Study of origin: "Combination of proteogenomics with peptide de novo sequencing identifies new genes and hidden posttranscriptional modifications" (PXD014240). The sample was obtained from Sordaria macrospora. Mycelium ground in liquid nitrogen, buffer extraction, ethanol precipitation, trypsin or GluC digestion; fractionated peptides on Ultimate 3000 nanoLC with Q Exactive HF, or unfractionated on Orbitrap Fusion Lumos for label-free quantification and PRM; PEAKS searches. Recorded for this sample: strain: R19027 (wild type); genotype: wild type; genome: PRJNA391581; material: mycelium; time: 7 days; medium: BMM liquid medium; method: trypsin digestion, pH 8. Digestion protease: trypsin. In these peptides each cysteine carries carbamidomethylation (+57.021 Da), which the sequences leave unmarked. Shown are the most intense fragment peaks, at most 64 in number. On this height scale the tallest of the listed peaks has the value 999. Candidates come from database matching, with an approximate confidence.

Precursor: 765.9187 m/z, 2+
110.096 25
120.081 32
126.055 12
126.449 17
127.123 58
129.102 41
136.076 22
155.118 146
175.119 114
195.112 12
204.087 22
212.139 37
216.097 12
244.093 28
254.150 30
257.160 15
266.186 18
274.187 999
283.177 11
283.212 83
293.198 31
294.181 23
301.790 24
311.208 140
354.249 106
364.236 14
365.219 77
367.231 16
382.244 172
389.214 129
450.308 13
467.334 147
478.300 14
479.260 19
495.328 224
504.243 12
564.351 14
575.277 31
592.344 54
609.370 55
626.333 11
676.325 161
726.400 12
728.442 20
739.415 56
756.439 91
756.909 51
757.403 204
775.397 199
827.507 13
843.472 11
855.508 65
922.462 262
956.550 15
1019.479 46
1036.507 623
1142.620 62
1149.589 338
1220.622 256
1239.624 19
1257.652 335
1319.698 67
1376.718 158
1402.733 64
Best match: [Delta:H(2)C(2)]-KGVAINFVTADDVR
Match probability: 0.90
Mods: an acetaldehyde adduct on the N-terminus | Error: +1.7 ppm | Bonds covered: 13 of 13 | Protein: ATP-dependent RNA helicase eIF4A (SMACR_00367, A0A8S8ZRD4) | Taxon: Sordaria macrospora | Order taken from the database: none
Identified fragments: 120.081 = immonium F, 127.123 = a1, 155.118 = b1, 175.119 = y1, 195.112 = b2-NH3, 212.139 = b2, 257.160 = y2-NH3, 274.187 = y2, 283.212 = a3, 293.198 = b3-H2O, 294.181 = b3-NH3, 311.208 = b3, 354.249 = a4, 364.236 = b4-H2O, 365.219 = b4-NH3, 382.244 = b4, 389.214 = y3, 467.334 = a5, 478.300 = b5-NH3, 495.328 = b5, 504.243 = y4, 575.277 = y5, 592.344 = b6-NH3, 609.370 = b6, 676.325 = y6, 728.442 = a7, 739.415 = b7-NH3, 756.439 = b7, 756.909 = parent-H2O^2+, 757.403 = parent-NH3^2+, 775.397 = y7, 855.508 = b8, 922.462 = y8, 956.550 = b9, 1019.479 = y9-NH3, 1036.507 = y9, 1142.620 = b11, 1149.589 = y10, 1220.622 = y11, 1239.624 = b12-H2O, 1257.652 = b12, 1319.698 = y12, 1376.718 = y13